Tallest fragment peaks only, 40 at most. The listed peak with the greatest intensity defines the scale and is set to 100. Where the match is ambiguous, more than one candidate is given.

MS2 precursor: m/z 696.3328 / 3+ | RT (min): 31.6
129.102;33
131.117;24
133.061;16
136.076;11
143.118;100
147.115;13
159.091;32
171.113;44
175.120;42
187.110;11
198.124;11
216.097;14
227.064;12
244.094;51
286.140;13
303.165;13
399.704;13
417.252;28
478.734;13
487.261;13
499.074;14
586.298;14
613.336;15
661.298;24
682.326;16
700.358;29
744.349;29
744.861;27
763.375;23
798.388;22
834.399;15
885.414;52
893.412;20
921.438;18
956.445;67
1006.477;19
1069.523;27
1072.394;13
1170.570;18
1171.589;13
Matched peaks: 175.120 y1 | 417.252 y3 | 798.388 y6 | 885.414 y7 | 956.445 y8 | 478.734 y8^2 | 1069.523 y9 | 1170.570 y10 | 744.349 y13^2 | 171.113 b2 | 286.140 b3 | 143.118 a2 | 216.097 int. DQ-CO | 244.094 int. DQ | 159.091 W immonium
ID: AVDQWSTETIASHEDIER (0.99)
Protein: Galectin-3-binding protein (Lgals3bp, Q07797)
Residues: 324-341
Species: Mus musculus
Precursor neutral mass: 2085.977 Da
Order not shown by the fragments: A1-V2, Q4-W5, S6-E8, H13-D15, I16-E17

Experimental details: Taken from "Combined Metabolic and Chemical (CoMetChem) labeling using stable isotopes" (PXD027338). Organism: Mus musculus. Recorded for this sample: strain: RAW 264.7; material: histones from macrophage cell nuclei; extract: acid extraction, chemical acetylation with 13C4,D6-acetic anhydride, tryptic digest; method: nano-LC-MS/MS, Orbitrap, DDA with inclusion list. Protease: trypsin. Ions fragmented via HCD.